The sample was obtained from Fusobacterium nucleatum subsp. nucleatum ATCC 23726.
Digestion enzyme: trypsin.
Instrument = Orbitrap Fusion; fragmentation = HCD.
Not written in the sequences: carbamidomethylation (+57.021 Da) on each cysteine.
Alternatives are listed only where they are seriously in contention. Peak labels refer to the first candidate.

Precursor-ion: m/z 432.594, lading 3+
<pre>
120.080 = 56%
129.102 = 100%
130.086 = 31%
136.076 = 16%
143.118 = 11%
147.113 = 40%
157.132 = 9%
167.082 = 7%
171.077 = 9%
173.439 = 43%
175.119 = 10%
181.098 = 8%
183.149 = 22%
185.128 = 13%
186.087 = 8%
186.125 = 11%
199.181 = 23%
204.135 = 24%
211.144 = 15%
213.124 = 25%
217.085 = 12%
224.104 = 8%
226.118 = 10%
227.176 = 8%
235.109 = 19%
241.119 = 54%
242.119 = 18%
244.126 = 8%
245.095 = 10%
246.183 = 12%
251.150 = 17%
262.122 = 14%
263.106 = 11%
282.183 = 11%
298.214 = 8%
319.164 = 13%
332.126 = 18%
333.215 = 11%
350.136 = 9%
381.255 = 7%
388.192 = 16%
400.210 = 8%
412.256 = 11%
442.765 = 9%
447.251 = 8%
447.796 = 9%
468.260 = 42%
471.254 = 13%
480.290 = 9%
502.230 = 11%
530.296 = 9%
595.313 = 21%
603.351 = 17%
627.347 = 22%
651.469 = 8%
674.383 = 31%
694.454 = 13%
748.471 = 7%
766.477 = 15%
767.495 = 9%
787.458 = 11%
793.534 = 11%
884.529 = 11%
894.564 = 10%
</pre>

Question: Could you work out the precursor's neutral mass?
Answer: 1294.760 Da [(m/z − 1.00728) × 3].

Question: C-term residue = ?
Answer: K, lysine.

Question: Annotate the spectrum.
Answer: 147.113 [y1]; 204.135 [y2]; 603.351 [y6]; 674.383 [y7]; 884.529 [y9]; 442.765 [y9++]; 227.176 [b2]; 298.214 [b3]; 412.256 [b4]; 129.102 [y1-H2O]; 130.086 [y1-NH3]; 186.125 [y2-H2O]; 199.181 [a2]; 282.183 [int. PLA]

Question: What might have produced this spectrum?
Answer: ILANPLAGDKVGK
Conf.: very strong, 99%